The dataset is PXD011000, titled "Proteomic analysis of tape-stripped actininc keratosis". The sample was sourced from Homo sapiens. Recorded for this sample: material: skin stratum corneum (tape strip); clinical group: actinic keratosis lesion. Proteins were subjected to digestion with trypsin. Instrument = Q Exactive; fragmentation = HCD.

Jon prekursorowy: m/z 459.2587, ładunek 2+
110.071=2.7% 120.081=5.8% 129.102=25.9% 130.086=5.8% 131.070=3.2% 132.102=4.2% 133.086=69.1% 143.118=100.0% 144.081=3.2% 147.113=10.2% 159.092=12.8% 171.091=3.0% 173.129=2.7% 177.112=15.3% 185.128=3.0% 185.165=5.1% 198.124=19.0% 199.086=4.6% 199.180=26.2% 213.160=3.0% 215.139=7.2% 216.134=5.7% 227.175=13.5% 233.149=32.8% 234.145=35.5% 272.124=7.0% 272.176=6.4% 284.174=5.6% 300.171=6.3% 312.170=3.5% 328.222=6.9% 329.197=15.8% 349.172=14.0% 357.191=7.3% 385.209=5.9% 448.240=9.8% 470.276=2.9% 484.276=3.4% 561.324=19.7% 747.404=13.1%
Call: (cam)-IWLVDSK
Estimated probability: 90%
Alternative assignments: n/a
Calculated monoisotopic mass: 916.5018 Da | Backbone bonds with an ion: 6 of 6 | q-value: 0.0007
Fragment matches:
- y1-H2O, 129.102
- y1-NH3, 130.086
- a1, 143.118
- y1, 147.113
- imm W, 159.092
- internal LV-CO, 185.165
- internal LV, 213.160
- y2-H2O, 216.134
- y2, 234.145
- internal WL-CO, 272.176
- internal WL, 300.171
- a2, 329.197
- y3, 349.172
- b2, 357.191
- y4, 448.240
- b3, 470.276
- y5, 561.324
- y6, 747.404